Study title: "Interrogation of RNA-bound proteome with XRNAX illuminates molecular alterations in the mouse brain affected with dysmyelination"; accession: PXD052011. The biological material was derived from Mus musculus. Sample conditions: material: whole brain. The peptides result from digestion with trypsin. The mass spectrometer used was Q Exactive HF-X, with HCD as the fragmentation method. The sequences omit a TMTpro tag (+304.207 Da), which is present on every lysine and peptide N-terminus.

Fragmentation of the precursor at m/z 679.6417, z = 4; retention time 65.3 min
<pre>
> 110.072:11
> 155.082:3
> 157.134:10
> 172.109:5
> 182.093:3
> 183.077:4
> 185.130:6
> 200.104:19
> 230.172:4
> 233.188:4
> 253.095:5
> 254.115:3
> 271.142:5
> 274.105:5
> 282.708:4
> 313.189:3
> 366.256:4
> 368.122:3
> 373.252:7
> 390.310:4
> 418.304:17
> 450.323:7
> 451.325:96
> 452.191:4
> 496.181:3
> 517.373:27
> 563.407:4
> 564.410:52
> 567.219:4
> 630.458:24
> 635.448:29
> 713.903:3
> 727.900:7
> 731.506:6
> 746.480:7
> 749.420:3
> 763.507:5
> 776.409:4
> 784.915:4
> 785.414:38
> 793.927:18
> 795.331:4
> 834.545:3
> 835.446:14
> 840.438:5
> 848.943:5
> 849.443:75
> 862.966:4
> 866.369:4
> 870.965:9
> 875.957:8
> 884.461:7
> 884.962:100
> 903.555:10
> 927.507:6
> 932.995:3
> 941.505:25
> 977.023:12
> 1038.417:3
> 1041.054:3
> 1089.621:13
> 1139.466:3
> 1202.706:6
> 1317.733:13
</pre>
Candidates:
#1 IVITGDADIDHDQALAQAIK (prob. 0.99)
Mods: only the fixed ones
Formula: C107[13C]14H201N27[15N]4O38
Backbone bonds with an ion: 17 of 19
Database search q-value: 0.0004
Measured neutral mass: 2714.538 Da
Marked peaks:
110.072  imm. H
157.134  AL-CO internal
172.109  QA-CO internal
185.130  AL internal
200.104  QA internal
253.095  DH internal
271.142  AQA internal
274.105  TGD internal
282.708  y2++
313.189  QAL internal
368.122  DHD internal
390.310  a1
418.304  b1
451.325  y1
452.191  HDQA internal
496.181  DHDQ internal
517.373  b2
564.410  y2
630.458  b3
635.448  y3
727.900  b11++
731.506  b4
746.480  y4-NH3
763.507  y4
776.409  b12-H2O++
785.414  b12++
834.545  y5
840.438  b13-H2O++
849.443  b13++
862.966  y13-NH3++
875.957  b14-H2O++
884.962  b14++
903.555  b6
932.995  b15-NH3++
941.505  b15++
977.023  b16++
1041.054  b17++
1089.621  b8
1202.706  b9
1317.733  b10